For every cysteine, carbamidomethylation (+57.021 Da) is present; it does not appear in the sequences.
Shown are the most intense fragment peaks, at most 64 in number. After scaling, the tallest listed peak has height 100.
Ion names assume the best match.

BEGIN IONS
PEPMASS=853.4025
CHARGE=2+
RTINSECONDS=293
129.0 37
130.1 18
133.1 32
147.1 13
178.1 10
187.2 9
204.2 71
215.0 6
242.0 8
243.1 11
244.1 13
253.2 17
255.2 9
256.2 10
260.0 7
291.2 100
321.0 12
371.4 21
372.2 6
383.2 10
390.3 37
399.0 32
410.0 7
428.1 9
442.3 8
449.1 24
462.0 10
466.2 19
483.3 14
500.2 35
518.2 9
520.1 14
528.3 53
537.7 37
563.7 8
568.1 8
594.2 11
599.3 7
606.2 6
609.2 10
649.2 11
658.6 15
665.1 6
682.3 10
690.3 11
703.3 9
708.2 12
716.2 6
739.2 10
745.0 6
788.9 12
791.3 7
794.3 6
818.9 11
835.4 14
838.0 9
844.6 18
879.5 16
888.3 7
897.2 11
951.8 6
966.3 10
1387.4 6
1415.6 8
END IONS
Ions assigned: [(291.2, "y(3)"), (204.2, "y(2)"), (528.3, "b(4)"), (390.3, "y(4)"), (129.0, "y(1)-18"), (500.2, "a(4)"), (399.0, "b(8)^2"), (371.4, "a(3)"), (844.6, "precursor-18^2"), (253.2, "b(2)-17"), (879.5, "b(9)-18"), (147.1, "y(1)"), (649.2, "y(6)"), (682.3, "b(6)"), (609.2, "b(11)^2"), (187.2, "y(2)-17"), (1415.6, "b(13)"), (791.3, "y(7)-18")]
Match: LREEPGGGTCCVVSGK
Assignment confidence: high
Monoisotopic mass: 1704.7923 Da
Explained intensity: 50%
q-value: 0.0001
Residues whose order the peaks leave open: L1-E4, P5-G6, T9-C10

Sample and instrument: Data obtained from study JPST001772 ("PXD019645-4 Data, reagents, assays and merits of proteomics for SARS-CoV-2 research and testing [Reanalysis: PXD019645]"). Proteins were subjected to digestion with trypsin. Instrument used: Orbitrap Fusion Lumos. Low-resolution MS/MS; allow 0.5 m/z on fragment masses.